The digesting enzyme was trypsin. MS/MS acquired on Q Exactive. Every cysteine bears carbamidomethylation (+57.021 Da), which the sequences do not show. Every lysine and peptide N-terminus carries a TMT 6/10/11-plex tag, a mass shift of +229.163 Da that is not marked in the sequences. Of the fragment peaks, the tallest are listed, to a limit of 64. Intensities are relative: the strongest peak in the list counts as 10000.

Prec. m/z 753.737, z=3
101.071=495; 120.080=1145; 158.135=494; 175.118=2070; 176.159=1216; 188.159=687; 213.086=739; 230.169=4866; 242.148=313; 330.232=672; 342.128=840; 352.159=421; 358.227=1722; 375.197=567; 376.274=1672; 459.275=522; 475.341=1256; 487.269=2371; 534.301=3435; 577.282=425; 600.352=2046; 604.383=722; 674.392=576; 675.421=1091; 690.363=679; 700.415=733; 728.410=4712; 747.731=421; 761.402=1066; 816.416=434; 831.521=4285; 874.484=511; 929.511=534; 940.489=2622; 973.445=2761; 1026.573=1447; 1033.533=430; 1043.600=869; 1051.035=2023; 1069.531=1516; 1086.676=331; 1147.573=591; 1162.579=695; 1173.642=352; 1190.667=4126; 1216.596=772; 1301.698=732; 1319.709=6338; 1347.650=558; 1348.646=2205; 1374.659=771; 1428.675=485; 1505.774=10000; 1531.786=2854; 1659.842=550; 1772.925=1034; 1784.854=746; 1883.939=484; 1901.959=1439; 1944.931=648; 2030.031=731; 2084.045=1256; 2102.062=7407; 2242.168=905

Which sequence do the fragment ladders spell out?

With m/z 753.737 and charge 3+, the precursor has a neutral mass of 2258.189 Da.

y series, C-terminal residue first, counted from water plus a proton (19.018):
y1 376.274: +357.256 = K(+229.16)
y2 475.341: +99.067 = V
y3 604.383: +129.042 = E
y4 675.421: +71.038 = A
y5 831.521: +156.100 = R
y7 1043.600: +212.079 = a gap that fits D + P (order open)
y8 1190.667: +147.067 = F
y9 1319.709: +129.042 = E
y11 1531.786: +212.077 = a gap that fits D + P (order open)
y12 1659.842: +128.056 = Q
y13 1772.925: +113.083 = L/I
y14 1901.959: +129.034 = E
From the last y ion to the intact peptide (MH+): 357.24 = Q with the terminal +229.16

In the b series, reading runs from the N-terminus and begins at a proton (1.007):
b1 358.227: +357.220 = Q with the terminal +229.16
b2 487.269: +129.042 = E
b3 600.352: +113.083 = L/I
b4 728.410: +128.058 = Q
b6 940.489: +212.079 = a gap that fits D + P (order open)
b7 1069.531: +129.042 = E
b8 1216.596: +147.065 = F
b10 1428.675: +212.079 = a gap that fits D + P (order open)
b 1784.854: +356.179 = a gap, left open
b 1883.939: +99.085 = V
The last b ion falls 357.25 short of MH+ minus water, which corresponds to K(+229.16)

What the steps support is QELQ[212.079]EF[212.079]RAEVK; they leave the rest open. Leu and Ile weigh the same, so both are written L.

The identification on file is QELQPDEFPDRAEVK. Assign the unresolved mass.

PD accounts for the 212.079 gap (calc. 212.080).
PD accounts for the 212.079 gap (calc. 212.080).
Whole peptide: calculated 2258.195 Da, measured 2258.189.

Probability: 0.99
Interpreted peaks: {"101.07": "imm Q", "120.08": "imm F", "213.09": "PD internal", "230.17": "whole tag", "242.15": "LQ internal", "330.23": "a1", "342.13": "PDE internal", "358.23": "b1", "376.27": "y1", "459.28": "a2", "475.34": "y2", "487.27": "b2", "600.35": "b3", "604.38": "y3", "675.42": "y4", "700.42": "a4", "728.41": "b4", "747.73": "parent-H2O^3", "831.52": "y5", "940.49": "b6", "1026.57": "y7-NH3", "1043.60": "y7", "1069.53": "b7", "1173.64": "y8-NH3", "1190.67": "y8", "1216.60": "b8", "1301.70": "y9-H2O", "1319.71": "y9", "1428.68": "b10", "1531.79": "y11", "1659.84": "y12", "1772.93": "y13", "1784.85": "b13", "1883.94": "b14", "1901.96": "y14"}